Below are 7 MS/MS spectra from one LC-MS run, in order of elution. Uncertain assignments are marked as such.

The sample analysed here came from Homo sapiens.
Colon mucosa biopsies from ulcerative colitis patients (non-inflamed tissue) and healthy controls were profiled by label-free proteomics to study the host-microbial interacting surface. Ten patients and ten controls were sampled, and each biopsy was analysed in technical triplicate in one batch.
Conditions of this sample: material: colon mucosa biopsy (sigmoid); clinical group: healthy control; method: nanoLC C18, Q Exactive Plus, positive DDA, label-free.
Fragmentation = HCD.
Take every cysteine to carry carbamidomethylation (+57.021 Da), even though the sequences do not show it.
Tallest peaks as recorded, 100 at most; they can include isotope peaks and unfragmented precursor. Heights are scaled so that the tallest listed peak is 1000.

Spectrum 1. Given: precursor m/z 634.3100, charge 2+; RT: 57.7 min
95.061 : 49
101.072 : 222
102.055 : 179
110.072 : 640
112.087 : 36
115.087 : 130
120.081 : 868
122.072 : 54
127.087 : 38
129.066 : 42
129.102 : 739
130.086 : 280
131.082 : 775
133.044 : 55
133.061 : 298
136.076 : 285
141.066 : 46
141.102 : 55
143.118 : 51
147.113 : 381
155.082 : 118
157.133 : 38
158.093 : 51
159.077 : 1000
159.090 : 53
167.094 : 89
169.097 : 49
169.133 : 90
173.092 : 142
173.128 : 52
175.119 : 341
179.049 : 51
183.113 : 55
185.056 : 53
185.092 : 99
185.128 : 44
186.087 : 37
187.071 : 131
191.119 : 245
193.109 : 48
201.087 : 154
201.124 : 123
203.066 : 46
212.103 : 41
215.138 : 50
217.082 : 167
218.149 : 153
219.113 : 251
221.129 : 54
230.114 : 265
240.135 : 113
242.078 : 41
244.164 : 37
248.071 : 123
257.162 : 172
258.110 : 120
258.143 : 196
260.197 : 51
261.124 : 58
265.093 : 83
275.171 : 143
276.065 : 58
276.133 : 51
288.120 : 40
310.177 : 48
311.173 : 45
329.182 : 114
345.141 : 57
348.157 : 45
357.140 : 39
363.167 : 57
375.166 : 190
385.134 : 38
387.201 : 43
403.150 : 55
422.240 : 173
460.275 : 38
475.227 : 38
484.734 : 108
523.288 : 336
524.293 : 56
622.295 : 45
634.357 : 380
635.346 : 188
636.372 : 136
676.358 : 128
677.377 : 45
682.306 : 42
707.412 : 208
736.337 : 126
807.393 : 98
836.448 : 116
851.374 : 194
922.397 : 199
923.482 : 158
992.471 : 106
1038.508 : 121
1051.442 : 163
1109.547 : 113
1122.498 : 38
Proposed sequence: SAADSEAITFQK (confidence 0.99)
Calculated mass: 1266.6092 Da; Mass error: -3.0 ppm; Organism: Homo sapiens; Order not shown by the fragments: S1-A2
Fragment annotation:
- imm Q, 101.072
- imm E, 102.055
- imm F, 120.081
- y1-18, 129.102
- y1-17, 130.086
- a2, 131.082
- b2-18, 141.066
- y1, 147.113
- b2, 159.077
- b3-18, 212.103
- b3, 230.114
- y2-18, 257.162
- internal-AAD, 258.110
- y2-17, 258.143
- y2, 275.171
- internal-SEA, 288.120
- b4, 345.141
- y3, 422.240
- y4, 523.288
- y4 M+1, 524.293
- y5, 636.372
- y6, 707.412
- y7, 836.448
- y8, 923.482
- y9, 1038.508
- y10, 1109.547

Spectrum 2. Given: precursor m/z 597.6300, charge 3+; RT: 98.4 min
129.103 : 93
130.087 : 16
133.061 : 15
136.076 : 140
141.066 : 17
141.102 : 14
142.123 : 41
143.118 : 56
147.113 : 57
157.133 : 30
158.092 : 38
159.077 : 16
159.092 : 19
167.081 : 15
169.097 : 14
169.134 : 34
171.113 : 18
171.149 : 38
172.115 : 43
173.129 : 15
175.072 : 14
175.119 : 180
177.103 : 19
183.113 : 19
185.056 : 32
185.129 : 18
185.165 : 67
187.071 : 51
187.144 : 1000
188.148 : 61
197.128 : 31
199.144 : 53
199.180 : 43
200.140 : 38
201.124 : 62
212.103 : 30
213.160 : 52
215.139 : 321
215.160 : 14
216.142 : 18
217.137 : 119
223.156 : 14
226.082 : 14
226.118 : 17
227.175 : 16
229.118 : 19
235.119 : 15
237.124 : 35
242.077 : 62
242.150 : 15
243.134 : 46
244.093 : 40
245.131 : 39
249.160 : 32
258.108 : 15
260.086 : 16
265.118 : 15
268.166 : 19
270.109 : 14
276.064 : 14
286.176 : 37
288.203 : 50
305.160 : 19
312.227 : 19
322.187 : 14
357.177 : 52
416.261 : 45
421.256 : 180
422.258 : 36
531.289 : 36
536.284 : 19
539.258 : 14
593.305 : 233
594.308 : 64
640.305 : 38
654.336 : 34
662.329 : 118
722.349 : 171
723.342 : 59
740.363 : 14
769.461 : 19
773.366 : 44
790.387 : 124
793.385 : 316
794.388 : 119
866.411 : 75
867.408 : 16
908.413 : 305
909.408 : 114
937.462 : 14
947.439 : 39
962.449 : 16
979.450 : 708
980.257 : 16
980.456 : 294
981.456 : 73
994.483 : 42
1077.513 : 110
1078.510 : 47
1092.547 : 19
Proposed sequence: (ac)-LEQGKTLADAEGDVFR (confidence 0.85); LEQGK(ac)TLADAEGDVFR (confidence 0.05)
The doubt is over which residue is modified.
Calculated mass: 1789.8846 Da; Mass error: -9.2 ppm; Organism: Homo sapiens; Order not shown by the fragments: L1-L7
Fragment annotation (first sequence):
- y1-17, 158.092
- y1, 175.119
- internal-ADA, 258.108
- internal-TLA-18, 268.166
- internal-TLA, 286.176
- y2-17, 305.160
- y2, 322.187
- y3, 421.256
- y3 M+1, 422.258
- y4, 536.284
- y5, 593.305
- y5 M+1, 594.308
- y6, 722.349
- y7, 793.385
- y7 M+1, 794.388
- y8, 908.413
- y9, 979.450
- y9 M+1, 980.456
- y9 M+2, 981.456

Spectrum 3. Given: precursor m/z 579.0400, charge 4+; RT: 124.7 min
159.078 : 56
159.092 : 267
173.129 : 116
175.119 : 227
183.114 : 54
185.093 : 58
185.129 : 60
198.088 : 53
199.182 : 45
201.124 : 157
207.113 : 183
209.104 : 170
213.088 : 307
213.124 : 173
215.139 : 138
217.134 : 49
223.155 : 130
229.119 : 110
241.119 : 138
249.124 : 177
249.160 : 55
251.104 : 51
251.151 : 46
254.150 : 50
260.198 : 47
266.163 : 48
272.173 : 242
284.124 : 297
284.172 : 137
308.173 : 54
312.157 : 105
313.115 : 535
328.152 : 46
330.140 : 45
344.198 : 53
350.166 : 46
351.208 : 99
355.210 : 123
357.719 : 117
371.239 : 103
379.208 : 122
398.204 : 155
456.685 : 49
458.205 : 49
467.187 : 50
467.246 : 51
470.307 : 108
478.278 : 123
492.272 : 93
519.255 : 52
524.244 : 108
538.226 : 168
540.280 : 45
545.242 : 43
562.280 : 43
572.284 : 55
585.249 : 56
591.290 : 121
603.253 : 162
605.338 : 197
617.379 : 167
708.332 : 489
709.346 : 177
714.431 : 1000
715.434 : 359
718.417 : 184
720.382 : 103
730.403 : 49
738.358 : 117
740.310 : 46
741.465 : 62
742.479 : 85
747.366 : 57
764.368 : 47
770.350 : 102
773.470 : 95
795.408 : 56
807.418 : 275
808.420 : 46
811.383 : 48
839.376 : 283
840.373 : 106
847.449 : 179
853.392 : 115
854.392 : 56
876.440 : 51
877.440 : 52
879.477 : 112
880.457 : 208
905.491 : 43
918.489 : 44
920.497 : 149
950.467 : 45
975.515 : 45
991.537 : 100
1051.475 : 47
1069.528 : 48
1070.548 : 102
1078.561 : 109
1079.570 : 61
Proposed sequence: AVAHVDDMPN(deam)ALSALSDLHAHK (confidence 0.80); AVAHVDDMPNALSALSDLHAHK via the M+1 peak (confidence 0.20)
Either deamidation, or the instrument picked a heavier isotope.
Organism: Homo sapiens
Fragment annotation (first sequence):
- y2-18, 266.163
- y2, 284.172
- y3, 355.210
- b4, 379.208
- b5, 478.278
- y4, 492.272
- b7, 708.332
- y6, 720.382
- y7, 807.418
- y7 M+1, 808.420
- a8, 811.383
- b8, 839.376
- b8 M+1, 840.373
- y8, 920.497
- y9, 991.537
- y10, 1078.561
- y10 M+1, 1079.570

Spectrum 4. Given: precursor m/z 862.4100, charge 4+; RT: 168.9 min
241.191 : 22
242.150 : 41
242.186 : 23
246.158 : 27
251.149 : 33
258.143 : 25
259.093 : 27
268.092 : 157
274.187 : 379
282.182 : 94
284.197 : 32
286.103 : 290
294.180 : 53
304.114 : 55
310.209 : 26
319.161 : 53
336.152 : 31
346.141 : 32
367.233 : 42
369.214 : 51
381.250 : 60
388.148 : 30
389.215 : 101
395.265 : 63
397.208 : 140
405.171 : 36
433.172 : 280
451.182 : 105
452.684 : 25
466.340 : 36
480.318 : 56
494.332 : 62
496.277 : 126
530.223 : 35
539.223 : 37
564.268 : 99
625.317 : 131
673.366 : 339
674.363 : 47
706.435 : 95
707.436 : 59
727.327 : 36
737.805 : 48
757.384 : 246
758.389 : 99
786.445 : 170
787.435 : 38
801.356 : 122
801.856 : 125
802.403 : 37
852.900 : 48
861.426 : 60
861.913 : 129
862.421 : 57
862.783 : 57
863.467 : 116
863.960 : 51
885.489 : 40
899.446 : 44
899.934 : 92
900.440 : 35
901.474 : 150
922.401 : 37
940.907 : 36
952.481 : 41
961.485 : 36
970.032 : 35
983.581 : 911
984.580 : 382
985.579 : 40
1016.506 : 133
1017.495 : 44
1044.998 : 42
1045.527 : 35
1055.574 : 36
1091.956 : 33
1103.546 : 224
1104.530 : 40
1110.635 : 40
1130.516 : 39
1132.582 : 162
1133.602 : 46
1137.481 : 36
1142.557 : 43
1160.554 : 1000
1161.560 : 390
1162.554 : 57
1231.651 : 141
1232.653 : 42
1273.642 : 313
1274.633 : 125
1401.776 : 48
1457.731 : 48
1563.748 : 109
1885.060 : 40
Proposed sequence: (carb)-GQSALYDALFSSQSPKDTSFLGSDDIGNIDVR (confidence 0.90)
Calculated mass: 3445.6274 Da; Mass error: -4.8 ppm; Organism: Homo sapiens; Order not shown by the fragments: G1-F20, G27-I29, V31-R32
Fragment annotation:
- internal-LGS, 258.143
- y2, 274.187
- internal-DTS-18, 286.103
- internal-DTS, 304.114
- y3, 389.215
- internal-DTSF, 451.182
- y6, 673.366
- y6 M+1, 674.363
- y7, 786.445
- precursor(4+), 862.421
- y8, 901.474
- y9, 1016.506
- y10, 1103.546
- y11-18, 1142.557
- y11, 1160.554
- y11 M+1, 1161.560
- y11 M+2, 1162.554
- y12, 1273.642

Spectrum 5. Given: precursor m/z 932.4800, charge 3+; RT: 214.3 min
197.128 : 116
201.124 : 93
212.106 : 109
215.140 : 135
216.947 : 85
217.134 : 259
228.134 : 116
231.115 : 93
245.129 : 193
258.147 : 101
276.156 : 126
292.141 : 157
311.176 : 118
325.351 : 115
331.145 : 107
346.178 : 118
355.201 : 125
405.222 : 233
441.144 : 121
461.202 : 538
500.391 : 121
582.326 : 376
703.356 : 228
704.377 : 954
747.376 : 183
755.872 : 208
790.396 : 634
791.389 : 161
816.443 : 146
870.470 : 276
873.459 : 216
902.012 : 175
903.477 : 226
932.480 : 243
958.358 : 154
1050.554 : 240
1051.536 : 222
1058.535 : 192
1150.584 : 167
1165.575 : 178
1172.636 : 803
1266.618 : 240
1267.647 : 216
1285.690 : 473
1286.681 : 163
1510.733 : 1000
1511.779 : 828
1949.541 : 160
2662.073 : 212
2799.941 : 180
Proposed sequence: GIEPGHIPGTVNIPFTDFLSQEGLEK (confidence 0.90)
Calculated mass: 2794.4178 Da; Mass error: +0.1 ppm; Organism: Homo sapiens; Order not shown by the fragments: G1-I7, P8-I13, P14-F15, Q21-L24, E25-K26
Fragment annotation:
- internal-TV, 201.124
- internal-PF-28, 217.134
- internal-NI, 228.134
- internal-PF, 245.129
- y2-18, 258.147
- y2, 276.156
- internal-PGH, 292.141
- internal-PFT, 346.178
- internal-PGTV, 355.201
- internal-PGHI, 405.222
- internal-PFTD, 461.202
- internal-PGTVNI, 582.326
- y6, 703.356
- b7, 704.377
- y13-17(2+), 747.376
- y13(2+), 755.872
- y7, 790.396
- b17(2+), 873.459
- y8, 903.477
- precursor(3+), 932.480
- y9, 1050.554
- y10, 1165.575
- y11, 1266.618
- b13, 1285.690
- y13, 1510.733
- b15-18, 1511.779

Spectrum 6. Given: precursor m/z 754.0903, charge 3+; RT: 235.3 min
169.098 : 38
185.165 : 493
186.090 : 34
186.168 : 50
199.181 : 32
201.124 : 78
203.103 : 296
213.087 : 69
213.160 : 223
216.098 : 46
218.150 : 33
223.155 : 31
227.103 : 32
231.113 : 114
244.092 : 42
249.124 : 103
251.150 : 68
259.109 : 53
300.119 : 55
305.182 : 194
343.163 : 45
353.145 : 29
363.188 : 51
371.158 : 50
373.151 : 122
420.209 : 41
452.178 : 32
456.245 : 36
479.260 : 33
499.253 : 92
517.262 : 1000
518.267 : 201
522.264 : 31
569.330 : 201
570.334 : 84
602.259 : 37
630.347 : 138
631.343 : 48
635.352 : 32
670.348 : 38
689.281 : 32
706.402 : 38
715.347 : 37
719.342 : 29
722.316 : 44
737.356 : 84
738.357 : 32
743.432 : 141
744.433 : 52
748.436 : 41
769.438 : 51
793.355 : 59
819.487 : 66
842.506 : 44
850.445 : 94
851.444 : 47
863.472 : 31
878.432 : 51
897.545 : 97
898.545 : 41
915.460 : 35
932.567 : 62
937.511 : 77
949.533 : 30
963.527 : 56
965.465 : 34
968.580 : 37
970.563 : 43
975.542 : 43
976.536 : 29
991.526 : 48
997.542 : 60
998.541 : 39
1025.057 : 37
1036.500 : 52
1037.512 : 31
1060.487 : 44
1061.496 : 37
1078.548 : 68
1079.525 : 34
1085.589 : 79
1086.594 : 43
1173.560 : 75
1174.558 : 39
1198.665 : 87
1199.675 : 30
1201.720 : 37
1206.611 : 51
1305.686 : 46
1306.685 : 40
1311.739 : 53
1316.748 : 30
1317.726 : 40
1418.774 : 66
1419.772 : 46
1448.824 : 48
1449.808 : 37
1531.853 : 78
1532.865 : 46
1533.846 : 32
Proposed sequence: IVTNN(deam)GVIHLIDQVLIPDSAK (confidence 0.85); IVTN(deam)NGVIHLIDQVLIPDSAK (confidence 0.15)
The doubt is over which residue is modified.
Calculated mass: 2259.2474 Da; Mass error: +0.7 ppm; Organism: Homo sapiens; Order not shown by the fragments: I1-V2, T3-I8, A20-K21
Fragment annotation (first sequence):
- a2, 185.165
- a2 M+1, 186.168
- y2-17, 201.124
- internal-PD, 213.087
- b2, 213.160
- internal-TN, 216.098
- y2, 218.150
- internal-IH-28, 223.155
- internal-DQ, 244.092
- internal-IH, 251.150
- internal-PDS, 300.119
- y3, 305.182
- internal-DQV, 343.163
- internal-PDSA, 371.158
- y4, 420.209
- internal-IDQV, 456.245
- internal-HLID, 479.260
- y5-18, 499.253
- y5, 517.262
- y5 M+1, 518.267
- y6, 630.347
- y7, 743.432
- y7 M+1, 744.433
- y8, 842.506
- y9, 970.563
- y10, 1085.589
- y10 M+1, 1086.594
- y11, 1198.665
- y11 M+1, 1199.675
- y12, 1311.739
- b13, 1418.774
- b13 M+1, 1419.772
- y13, 1448.824

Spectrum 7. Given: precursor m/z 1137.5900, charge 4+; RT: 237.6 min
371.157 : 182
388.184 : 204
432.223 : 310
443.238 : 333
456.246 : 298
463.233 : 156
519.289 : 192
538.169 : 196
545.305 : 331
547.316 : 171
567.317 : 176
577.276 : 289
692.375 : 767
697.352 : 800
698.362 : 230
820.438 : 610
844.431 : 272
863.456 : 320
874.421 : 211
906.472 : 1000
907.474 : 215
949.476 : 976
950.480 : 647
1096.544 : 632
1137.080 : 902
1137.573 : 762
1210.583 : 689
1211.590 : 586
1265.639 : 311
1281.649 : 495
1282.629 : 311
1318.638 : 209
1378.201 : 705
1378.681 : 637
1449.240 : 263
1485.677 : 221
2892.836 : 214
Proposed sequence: (carb)-VVKGGKKKKQVLKFTLDCTHPVEDGIMDAANFEQFLQER (confidence 0.60)
Fragment annotation:
- y3, 432.223
- internal-HPVE, 463.233
- y4, 545.305
- y5, 692.375
- y6, 820.438
- y7, 949.476
- y7 M+1, 950.480
- y8, 1096.544
- y9, 1210.583
- y9 M+1, 1211.590